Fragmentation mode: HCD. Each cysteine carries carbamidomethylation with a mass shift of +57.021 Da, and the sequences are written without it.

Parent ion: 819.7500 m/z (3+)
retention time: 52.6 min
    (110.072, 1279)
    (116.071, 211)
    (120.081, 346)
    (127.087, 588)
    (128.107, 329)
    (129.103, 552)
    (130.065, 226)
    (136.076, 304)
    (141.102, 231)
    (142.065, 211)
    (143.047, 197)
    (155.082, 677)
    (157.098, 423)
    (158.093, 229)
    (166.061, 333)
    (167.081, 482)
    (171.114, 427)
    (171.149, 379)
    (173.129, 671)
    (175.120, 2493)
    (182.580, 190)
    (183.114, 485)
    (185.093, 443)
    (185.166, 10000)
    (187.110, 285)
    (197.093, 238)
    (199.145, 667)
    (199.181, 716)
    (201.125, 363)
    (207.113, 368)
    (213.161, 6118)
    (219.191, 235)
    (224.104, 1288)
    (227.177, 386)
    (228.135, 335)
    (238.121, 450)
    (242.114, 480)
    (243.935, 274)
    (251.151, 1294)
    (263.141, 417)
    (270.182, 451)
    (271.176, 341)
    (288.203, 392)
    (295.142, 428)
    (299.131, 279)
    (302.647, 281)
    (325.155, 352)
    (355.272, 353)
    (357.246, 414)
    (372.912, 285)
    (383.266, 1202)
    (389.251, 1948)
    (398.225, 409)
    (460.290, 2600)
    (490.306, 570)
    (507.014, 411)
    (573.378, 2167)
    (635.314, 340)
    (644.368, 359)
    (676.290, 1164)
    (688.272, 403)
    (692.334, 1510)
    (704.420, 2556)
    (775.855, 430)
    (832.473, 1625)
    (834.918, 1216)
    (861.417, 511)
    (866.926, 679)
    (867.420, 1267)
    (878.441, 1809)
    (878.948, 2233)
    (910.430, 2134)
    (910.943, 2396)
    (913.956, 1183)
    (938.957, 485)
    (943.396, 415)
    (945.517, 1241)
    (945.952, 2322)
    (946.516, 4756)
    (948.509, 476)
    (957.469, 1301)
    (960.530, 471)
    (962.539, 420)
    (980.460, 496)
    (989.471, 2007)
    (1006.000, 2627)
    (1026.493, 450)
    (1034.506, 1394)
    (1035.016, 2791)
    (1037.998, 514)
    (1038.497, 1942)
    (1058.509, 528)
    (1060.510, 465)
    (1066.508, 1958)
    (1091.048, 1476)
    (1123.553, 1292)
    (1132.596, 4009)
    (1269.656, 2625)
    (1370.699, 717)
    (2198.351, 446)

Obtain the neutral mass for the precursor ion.
Mass (neutral) 2456.228 Da, computed as (m/z − 1.00728) × 3.

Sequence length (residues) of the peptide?
It has 23 residues.

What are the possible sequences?
VIIGPSASGM(+15.99)GTTHWNQMLATLR - very strong, 99%

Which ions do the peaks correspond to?
m/z 185.166: a2
m/z 213.161: b2
m/z 946.516: y8
m/z 1132.596: y9
m/z 1035.016: b20^2
m/z 1006.000: y19-CH4SO^2
m/z 1269.656: y10
m/z 460.290: y4
m/z 704.420: y6
m/z 175.120: y1
m/z 945.952: y17^2
m/z 878.948: y16-CH4SO^2 isotope
m/z 573.378: y5
m/z 910.430: y16^2
m/z 989.471: y18^2
m/z 1066.508: y20^2
m/z 389.251: y3
m/z 878.441: y16-CH4SO^2
m/z 832.473: y7
m/z 1034.506: y20-CH4SO^2
m/z 957.469: y18-CH4SO^2
m/z 224.104: int GPS-H2O
m/z 110.072: immonium H
m/z 867.420: y15^2 isotope
m/z 834.918: y15-CH4SO^2
m/z 383.266: b4
m/z 913.956: y17-CH4SO^2
m/z 1370.699: y11
m/z 199.181: int II-CO
m/z 866.926: y15^2
m/z 155.082: int GP
m/z 127.087: int GP-CO
m/z 1037.998: y19^2
m/z 980.460: y18-H2O^2
m/z 167.081: int PS-H2O
m/z 242.114: int GPS
m/z 1026.493: b20-NH3^2
m/z 185.093: int PS
m/z 171.114: int IG
m/z 157.098: int PS-CO
m/z 288.203: y2
m/z 227.177: int II
m/z 355.272: a4
m/z 271.176: y2-NH3
m/z 158.093: y1-NH3

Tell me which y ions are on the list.
y1, y2, y3, y4, y5, y6, y7, y8, y9, y10, y11, y15, y16, y17, y18, y19 and y20.